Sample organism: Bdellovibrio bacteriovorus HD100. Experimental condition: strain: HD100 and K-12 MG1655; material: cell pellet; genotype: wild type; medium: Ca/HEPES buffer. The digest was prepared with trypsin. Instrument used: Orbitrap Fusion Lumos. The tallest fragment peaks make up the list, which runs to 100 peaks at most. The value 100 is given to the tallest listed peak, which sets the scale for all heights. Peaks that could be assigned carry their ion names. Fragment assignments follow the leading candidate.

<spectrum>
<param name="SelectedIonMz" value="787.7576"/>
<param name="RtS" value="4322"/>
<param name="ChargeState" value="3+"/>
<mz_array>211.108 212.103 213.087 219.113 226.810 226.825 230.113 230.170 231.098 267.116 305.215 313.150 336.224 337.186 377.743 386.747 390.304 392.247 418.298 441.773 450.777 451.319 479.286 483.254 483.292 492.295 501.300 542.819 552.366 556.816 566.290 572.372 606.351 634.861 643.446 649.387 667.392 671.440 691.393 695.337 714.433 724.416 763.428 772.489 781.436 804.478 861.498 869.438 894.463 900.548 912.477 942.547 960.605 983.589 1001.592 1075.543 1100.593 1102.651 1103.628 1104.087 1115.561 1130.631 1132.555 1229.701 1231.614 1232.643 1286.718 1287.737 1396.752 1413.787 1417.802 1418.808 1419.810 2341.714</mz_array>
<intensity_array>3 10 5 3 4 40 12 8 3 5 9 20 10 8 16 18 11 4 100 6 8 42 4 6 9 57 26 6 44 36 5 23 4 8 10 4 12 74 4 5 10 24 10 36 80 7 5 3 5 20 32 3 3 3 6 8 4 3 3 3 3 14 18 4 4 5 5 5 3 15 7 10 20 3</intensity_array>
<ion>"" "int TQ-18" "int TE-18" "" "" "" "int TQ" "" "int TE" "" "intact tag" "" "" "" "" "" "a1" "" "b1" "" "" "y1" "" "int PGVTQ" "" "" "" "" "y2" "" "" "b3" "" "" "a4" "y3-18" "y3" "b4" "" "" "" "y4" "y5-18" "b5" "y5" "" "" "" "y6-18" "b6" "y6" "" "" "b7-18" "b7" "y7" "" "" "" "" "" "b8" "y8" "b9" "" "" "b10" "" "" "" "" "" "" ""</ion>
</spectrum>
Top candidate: [+304.2071]-LPGVTQTEVGYMGGDTK[+304.2071], very strong
Elemental formula: C91[13C]14H171N21[15N]4O33S | Monoisotopic mass: 2360.2543 Da | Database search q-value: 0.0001 | Precursor neutral mass: 2360.251 Da